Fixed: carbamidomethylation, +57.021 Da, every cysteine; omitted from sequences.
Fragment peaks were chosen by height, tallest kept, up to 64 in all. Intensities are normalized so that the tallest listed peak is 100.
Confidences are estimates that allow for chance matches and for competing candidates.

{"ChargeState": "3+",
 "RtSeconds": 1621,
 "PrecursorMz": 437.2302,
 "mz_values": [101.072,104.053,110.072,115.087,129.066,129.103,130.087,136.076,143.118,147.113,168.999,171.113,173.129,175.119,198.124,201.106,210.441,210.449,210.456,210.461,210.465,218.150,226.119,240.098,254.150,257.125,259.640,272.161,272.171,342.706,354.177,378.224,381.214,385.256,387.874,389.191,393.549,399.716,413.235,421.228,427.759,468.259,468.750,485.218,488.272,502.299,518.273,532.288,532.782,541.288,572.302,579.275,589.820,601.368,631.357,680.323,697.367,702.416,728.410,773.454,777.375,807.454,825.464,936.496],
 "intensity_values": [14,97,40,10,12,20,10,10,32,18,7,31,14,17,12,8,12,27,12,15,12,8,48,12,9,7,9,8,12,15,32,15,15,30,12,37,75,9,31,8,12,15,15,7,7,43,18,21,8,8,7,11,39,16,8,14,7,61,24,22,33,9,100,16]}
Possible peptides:
- MPQQPPLHYAK | confident
Calculated mass: 1308.6649 Da; Mass error: +3.0 ppm; Share of listed intensity explained: 46%; Bonds covered: 8 of 10; From protein: Histone-lysine N-methyltransferase PRDM16 (PRDM16, Q9HAZ2); Position in protein: 847-857; Organism: Homo sapiens; Observed mass: 1308.669 Da
Fragment annotation: 825.464 [y7] | 104.053 [imm M] | 393.549 [y10^3] | 110.072 [imm H] | 589.820 [y10^2] | 354.177 [PQQ internal] | 413.235 [y7^2] | 728.410 [y6] | 129.103 [y1-H2O] | 147.113 [y1] | 518.273 [y4] | 936.496 [y8-NH3] | 468.750 [y8-NH3^2] | 381.214 [y3] | 101.072 [imm Q] | 136.076 [imm Y] | 130.087 [y1-NH3] | 259.640 [y4^2] | 201.106 [a2] | 218.150 [y2] | 532.782 [y9-NH3^2] | 631.357 [y5] | 485.218 [b4]

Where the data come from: The sample derives from Homo sapiens. Conditions of this sample: strain: U2OS; material: cells; method: Q Exactive HF; fraction: F4. The sample was digested using trypsin. Peptide fragmentation: HCD.